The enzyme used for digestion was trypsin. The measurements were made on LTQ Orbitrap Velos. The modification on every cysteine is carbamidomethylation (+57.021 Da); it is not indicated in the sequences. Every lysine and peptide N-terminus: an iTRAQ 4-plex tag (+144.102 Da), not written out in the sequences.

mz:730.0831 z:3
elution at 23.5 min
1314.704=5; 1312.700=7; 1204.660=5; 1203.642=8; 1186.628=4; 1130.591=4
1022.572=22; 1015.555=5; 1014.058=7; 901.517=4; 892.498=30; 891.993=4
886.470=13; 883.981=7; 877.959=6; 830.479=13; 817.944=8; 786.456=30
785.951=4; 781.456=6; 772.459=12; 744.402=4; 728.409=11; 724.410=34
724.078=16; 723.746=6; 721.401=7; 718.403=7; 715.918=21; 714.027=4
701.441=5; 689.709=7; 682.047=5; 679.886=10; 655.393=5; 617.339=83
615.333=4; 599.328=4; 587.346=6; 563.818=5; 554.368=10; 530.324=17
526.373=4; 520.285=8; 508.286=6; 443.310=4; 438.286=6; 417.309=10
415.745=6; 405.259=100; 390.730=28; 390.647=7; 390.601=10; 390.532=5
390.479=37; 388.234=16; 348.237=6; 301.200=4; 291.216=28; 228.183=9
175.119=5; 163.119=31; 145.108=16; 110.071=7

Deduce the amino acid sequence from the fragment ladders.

The neutral mass is 2187.227 Da for the 3+ precursor at m/z 730.0831.

We read the y series from the C-terminus, starting from water plus a proton (19.018):
y1 291.216: +272.198 = K(+144.10)
y2 405.259: +114.043 = N
y3 520.285: +115.026 = D
y4 617.339: +97.054 = P
From: last y ion; to: whole peptide (MH+); difference: 1570.90 = a stretch that the mass alone does not identify

b ladder as read from the N-terminus, with a proton (1.007) as the base:
b1 417.309: +416.302 = K(+144.10) with the terminal +144.10
b2 554.368: +137.059 = H
b3 701.441: +147.073 = F
b4 830.479: +129.038 = E
b5 901.517: +71.038 = A
b6 1015.555: +114.038 = N
b8 1186.628: +171.073 = possibly G + N

Joining the ladders at b 1186.628 and y 617.339: 385.28 = possibly K(+144.10) + L/I

These steps get as far as KHFEAN{171.073}{385.28}PDNK, leaving the gaps open.

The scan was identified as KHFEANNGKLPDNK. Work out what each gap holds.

NG weighs 171.064, for the gap of 171.073.
K[+144.1021]L weighs 385.281, for the gap of 385.28.
Total: 2187.225 Da calculated, 2187.227 Da from the precursor.

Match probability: 0.99
Interpreted peaks: 405.259 = y2, 617.339 = y4, 724.410 = parent-NH3^3, 786.456 = b10^2, 892.498 = b12^2, 291.216 = y1, 530.324 = y7^2, 145.108 = intact tag, 388.234 = y2-NH3, 724.078 = parent-H2O^3, 886.470 = y13^2, 830.479 = b4, 679.886 = y10^2, 554.368 = b2, 417.309 = b1, 520.285 = y3, 817.944 = y12^2, 721.401 = b9-NH3^2, 110.071 = imm. H, 883.981 = b12-NH3^2, 508.286 = b6^2, 587.346 = y8^2, 415.745 = b4^2, 877.959 = y13-NH3^2, 1015.555 = b6, 701.441 = b3, 443.310 = int GKL, 744.402 = y11^2, 901.517 = b5, 526.373 = a2, 1186.628 = b8, 599.328 = y4-H2O